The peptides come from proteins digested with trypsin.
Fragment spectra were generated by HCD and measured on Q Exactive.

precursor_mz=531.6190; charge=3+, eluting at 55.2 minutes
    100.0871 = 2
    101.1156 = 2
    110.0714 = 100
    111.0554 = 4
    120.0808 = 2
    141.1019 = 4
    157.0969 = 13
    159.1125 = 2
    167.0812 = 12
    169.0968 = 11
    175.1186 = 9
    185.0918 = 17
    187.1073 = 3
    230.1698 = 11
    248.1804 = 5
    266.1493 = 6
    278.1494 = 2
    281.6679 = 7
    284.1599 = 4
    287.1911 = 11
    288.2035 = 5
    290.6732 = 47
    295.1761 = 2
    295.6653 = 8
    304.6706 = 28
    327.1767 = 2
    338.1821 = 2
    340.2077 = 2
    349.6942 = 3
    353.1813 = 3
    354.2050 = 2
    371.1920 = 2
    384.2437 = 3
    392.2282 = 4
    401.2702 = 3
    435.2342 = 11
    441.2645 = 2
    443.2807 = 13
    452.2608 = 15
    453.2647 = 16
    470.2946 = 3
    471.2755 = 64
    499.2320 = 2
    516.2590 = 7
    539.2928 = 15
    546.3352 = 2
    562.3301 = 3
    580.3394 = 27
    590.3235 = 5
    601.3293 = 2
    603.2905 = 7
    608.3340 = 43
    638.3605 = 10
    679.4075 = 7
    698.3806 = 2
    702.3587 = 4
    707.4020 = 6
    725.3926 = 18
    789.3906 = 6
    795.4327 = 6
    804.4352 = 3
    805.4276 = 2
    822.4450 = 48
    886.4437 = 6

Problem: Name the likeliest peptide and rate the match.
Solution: (+229.16)-GPSHVPSVSPPM(+15.99)R [confident, 99%]

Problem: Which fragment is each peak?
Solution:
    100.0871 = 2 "unassigned"
    101.1156 = 2 "unassigned"
    110.0714 = 100 "imm(H)"
    111.0554 = 4 "unassigned"
    120.0808 = 2 "unassigned"
    141.1019 = 4 "unassigned"
    157.0969 = 13 "internal PS-CO"
    159.1125 = 2 "internal SV-CO"
    167.0812 = 12 "internal PS-H2O"
    169.0968 = 11 "internal SV-H2O"
    175.1186 = 9 "y1"
    185.0918 = 17 "internal PS"
    187.1073 = 3 "internal SV"
    230.1698 = 11 "cleaved tag"
    248.1804 = 5 "unassigned"
    266.1493 = 6 "internal VPS-H2O"
    278.1494 = 2 "unassigned"
    281.6679 = 7 "unassigned"
    284.1599 = 4 "internal VPS"
    287.1911 = 11 "b1"
    288.2035 = 5 "unassigned"
    290.6732 = 47 "unassigned"
    295.1761 = 2 "unassigned"
    295.6653 = 8 "b4-H2O²⁺"
    304.6706 = 28 "b4²⁺"
    327.1767 = 2 "unassigned"
    338.1821 = 2 "unassigned"
    340.2077 = 2 "unassigned"
    349.6942 = 3 "unassigned"
    353.1813 = 3 "unassigned"
    354.2050 = 2 "b5²⁺"
    371.1920 = 2 "internal PSVS"
    384.2437 = 3 "b2"
    392.2282 = 4 "unassigned"
    401.2702 = 3 "unassigned"
    435.2342 = 11 "unassigned"
    441.2645 = 2 "unassigned"
    443.2807 = 13 "a3"
    452.2608 = 15 "y4-CH4SO"
    453.2647 = 16 "b3-H2O"
    470.2946 = 3 "unassigned"
    471.2755 = 64 "b3"
    499.2320 = 2 "y4-NH3"
    516.2590 = 7 "y4"
    539.2928 = 15 "b9²⁺"
    546.3352 = 2 "unassigned"
    562.3301 = 3 "unassigned"
    580.3394 = 27 "a4"
    590.3235 = 5 "b4-H2O"
    601.3293 = 2 "unassigned"
    603.2905 = 7 "y5"
    608.3340 = 43 "b4"
    638.3605 = 10 "y6-CH4SO"
    679.4075 = 7 "a5"
    698.3806 = 2 "unassigned"
    702.3587 = 4 "y6"
    707.4020 = 6 "b5"
    725.3926 = 18 "y7-CH4SO"
    789.3906 = 6 "y7"
    795.4327 = 6 "unassigned"
    804.4352 = 3 "unassigned"
    805.4276 = 2 "unassigned"
    822.4450 = 48 "y8-CH4SO"
    886.4437 = 6 "y8"

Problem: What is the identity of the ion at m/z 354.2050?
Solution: m/z 354.2050 is identified as b5²⁺, representing the first 5 residues (GPSHV), charge 2+.